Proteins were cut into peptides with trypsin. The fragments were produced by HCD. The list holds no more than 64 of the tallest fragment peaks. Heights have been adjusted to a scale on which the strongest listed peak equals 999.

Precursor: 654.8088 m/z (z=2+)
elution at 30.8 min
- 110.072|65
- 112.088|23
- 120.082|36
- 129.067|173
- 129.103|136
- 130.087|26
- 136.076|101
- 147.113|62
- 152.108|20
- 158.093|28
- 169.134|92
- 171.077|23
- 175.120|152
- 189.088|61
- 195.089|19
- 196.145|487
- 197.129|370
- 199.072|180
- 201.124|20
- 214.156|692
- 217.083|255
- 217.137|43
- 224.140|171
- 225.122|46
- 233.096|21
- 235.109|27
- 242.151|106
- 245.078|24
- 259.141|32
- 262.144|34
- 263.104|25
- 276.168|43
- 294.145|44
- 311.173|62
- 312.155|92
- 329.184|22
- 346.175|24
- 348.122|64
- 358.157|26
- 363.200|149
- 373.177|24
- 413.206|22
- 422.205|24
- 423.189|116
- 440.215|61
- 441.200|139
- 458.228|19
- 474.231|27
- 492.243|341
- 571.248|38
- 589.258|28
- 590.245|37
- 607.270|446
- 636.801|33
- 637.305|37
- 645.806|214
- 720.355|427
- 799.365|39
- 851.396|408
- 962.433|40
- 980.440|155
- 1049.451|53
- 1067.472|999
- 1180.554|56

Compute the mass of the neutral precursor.
1307.603 Da; that is (m/z − 1.00728) times 2.

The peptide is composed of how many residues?
The peptide has 11 residues.

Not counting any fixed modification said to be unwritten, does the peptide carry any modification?
The answer is no.

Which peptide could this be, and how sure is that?
QISEMIDESTR - 99%

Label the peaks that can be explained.
112.088 → Imm-R-17
158.093 → y1-17
171.077 → internal ST-18
175.120 → y1
189.088 → internal ST
199.072 → internal SE-18
201.124 → internal IS
214.156 → a2
217.083 → internal SE
224.140 → b2-18
225.122 → b2-17
242.151 → b2
245.078 → internal DE
259.141 → y2-17
276.168 → y2
311.173 → b3-18
312.155 → b3-17
329.184 → b3
346.175 → y3-17
348.122 → internal SEM
363.200 → y3
440.215 → b4-18
441.200 → b4-17
458.228 → b4
474.231 → y4-18
492.243 → y4
590.245 → y5-17
607.270 → y5
645.806 → precursor-18(2+)
720.355 → y6
799.365 → b7-18
851.396 → y7
962.433 → y8-18
980.440 → y8
1067.472 → y9
1180.554 → y10

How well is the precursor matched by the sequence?
That is an error of +0.2 ppm, since the calculated m/z is 654.8086.

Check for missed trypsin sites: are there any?
No, none.

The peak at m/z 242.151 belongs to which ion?
m/z 242.151 is identified as b2, representing the first 2 residues (QI), charge 1+.

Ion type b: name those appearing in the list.
b2, b3 and b4.